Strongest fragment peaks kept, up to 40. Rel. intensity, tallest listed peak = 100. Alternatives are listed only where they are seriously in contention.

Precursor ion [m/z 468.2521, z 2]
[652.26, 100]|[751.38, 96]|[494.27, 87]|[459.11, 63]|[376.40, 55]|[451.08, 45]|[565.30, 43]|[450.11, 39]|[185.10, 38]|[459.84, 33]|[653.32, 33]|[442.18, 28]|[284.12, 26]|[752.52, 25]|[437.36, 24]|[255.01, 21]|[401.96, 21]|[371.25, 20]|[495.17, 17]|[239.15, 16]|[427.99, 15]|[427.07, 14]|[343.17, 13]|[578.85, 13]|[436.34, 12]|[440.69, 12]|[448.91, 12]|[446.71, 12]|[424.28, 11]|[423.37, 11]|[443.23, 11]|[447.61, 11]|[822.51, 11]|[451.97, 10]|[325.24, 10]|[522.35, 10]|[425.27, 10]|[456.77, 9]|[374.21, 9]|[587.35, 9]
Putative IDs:
1. IAVSAGFRD (near certain)
Elemental formula: C41H66N12O13
Mass error: +2.6 ppm
Share of listed intensity explained: 65%
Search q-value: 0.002
Neutral mass: 934.490 Da
Assignments: 437.36 (y3) | 494.27 (y4) | 565.30 (y5) | 652.26 (y6) | 751.38 (y7) | 376.40 (y7^2) | 822.51 (y8) | 185.10 (b2) | 284.12 (b3) | 371.25 (b4) | 442.18 (b5) | 424.28 (b5-H2O) | 459.11 (p-H2O^2) | 443.23 (b5 iso1) | 495.17 (y4 iso1) | 653.32 (y6 iso1) | 752.52 (y7 iso1)

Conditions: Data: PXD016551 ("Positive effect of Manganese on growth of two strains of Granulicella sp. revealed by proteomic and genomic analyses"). Derived from Granulicella sp. The sample: strain: 5B5; genome: CP046444; material: cells (cytosolic protein extract); time: day 4 of growth; medium: PSYL5 medium. Proteolysis: trypsin. Peptides were fragmented with CID and the spectra were recorded on LTQ Orbitrap Velos. Fragment m/z values are accurate only to about 0.5.